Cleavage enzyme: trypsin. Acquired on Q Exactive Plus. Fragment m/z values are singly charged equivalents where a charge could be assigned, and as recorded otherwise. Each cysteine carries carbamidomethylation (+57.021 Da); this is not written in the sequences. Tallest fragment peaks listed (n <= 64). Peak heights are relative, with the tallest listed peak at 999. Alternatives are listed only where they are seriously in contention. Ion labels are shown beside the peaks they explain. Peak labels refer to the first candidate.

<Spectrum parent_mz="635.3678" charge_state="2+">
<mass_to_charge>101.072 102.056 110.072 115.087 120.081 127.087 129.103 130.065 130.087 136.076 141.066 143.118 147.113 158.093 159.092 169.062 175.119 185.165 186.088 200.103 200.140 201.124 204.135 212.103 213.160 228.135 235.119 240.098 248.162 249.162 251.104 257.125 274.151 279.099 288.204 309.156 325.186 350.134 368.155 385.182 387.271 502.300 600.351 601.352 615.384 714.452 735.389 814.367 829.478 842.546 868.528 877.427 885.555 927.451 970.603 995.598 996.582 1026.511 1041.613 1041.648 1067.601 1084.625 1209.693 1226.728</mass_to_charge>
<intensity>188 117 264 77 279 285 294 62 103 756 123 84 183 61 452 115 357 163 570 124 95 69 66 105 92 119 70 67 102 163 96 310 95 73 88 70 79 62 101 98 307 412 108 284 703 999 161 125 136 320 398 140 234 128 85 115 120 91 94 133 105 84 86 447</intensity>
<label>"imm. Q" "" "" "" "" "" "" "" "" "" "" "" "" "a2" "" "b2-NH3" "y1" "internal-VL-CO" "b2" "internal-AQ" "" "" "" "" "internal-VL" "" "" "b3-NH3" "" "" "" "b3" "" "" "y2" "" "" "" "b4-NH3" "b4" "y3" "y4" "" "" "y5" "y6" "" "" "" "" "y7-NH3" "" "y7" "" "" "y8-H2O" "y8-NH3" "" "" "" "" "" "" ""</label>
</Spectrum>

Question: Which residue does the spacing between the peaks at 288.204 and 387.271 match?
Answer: The residue matching the gap of 99.067 is valine (V), residue mass 99.068.

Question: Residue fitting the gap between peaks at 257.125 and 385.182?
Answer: The match is glutamine (Q): gap 128.057, residue mass 128.059.

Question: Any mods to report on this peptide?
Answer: Yes, the peptide is modified: carbamylation on K5.

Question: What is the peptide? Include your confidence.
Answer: ANAQK(carb)VLDVLR
Estimated confidence: fairly confident
Not ruled out: none close

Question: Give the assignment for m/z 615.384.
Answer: Assignment for m/z 615.384: y5, i.e. the last 5 residues (LDVLR), charge 1+.

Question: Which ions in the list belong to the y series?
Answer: y1, y2, y3, y4, y5, y6 and y7.

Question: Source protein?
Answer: Anthranilate phosphoribosyltransferase (trpD, A0A3R8Z0A7), residues 506 to 516.

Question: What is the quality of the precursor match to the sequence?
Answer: The mass error is +0.8 ppm, as the calculated m/z is 635.3673.